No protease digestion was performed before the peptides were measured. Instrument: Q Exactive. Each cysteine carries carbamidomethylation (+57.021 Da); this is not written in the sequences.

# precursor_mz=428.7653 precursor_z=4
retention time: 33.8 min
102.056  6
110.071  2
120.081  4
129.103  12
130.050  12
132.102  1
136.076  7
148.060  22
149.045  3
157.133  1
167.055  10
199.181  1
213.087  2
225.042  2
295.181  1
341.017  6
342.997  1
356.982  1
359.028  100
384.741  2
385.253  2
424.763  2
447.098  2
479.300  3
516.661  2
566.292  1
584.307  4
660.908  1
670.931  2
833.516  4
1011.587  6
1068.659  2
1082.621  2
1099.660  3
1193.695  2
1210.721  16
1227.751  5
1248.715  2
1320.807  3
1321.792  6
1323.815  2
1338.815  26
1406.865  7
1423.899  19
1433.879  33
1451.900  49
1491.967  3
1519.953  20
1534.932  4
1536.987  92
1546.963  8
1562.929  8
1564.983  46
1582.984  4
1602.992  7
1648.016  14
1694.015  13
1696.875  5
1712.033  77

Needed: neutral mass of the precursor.
That works out to 1711.032 Da: (m/z − 1.00728) × 4.

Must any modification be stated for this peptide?
Modifications to report: none.

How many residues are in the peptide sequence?
Peptide length = 13 residues.

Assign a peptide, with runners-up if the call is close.
#1 YLRRFFKAKKLIE (0.99)

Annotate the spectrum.
148.060	y1
479.300	y11+++
295.181	b4++
1011.587	b7
1082.621	b8
1210.721	b9
1338.815	b10
1451.900	b11
1564.983	b12
130.050	y1-H2O
1193.695	b9-NH3
1320.807	b10-H2O
1321.792	b10-NH3
660.908	b10-H2O++
1433.879	b11-H2O
1546.963	b12-H2O
1423.899	a11
1536.987	a12
1712.033	precursor
102.056	imm. E
120.081	imm. F
136.076	imm. Y